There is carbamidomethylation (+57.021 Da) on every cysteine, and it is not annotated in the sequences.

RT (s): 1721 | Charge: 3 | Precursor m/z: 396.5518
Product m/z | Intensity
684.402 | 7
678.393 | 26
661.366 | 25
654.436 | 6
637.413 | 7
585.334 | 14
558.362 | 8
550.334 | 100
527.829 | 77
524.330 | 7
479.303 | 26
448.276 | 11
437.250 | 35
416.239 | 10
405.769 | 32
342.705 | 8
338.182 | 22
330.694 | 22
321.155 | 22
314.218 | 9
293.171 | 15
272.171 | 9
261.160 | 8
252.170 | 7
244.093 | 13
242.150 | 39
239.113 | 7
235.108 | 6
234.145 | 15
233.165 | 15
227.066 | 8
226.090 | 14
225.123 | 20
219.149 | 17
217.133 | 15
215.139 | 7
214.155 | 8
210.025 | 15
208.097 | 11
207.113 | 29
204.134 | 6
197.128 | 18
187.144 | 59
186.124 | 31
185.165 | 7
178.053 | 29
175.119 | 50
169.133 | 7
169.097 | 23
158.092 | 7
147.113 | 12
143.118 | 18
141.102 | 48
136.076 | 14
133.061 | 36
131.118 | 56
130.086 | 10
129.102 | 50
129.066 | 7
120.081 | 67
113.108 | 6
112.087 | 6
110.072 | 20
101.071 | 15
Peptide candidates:
#1 DQIFVHTISK	firm, 99%
Formula: C54H86N14O16; Calculated monoisotopic mass: 1186.6346 Da; Bonds covered: 7 of 9; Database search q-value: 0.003; Precursor neutral mass: 1186.634 Da; Residues the ladder does not order: D1-Q2, T7-I8
Peak annotations:
m/z 147.11: y1
m/z 234.15: y2
m/z 448.28: y4
m/z 585.33: y5
m/z 293.17: y5²⁺
m/z 684.40: y6
m/z 342.71: y6²⁺
m/z 416.24: y7²⁺
m/z 244.09: b2
m/z 129.10: y1-H2O
m/z 130.09: y1-NH3
m/z 227.07: b2-NH3
m/z 101.07: imm(Q)
m/z 110.07: imm(H)
m/z 120.08: imm(F)

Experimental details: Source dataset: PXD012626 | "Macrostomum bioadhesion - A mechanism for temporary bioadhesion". The sample originates from Macrostomum lignano. Recorded for this sample: strain: DV1; material: adhesive footprints. Enzymatic digestion was performed using trypsin. Run on Q Exactive, fragmented with HCD.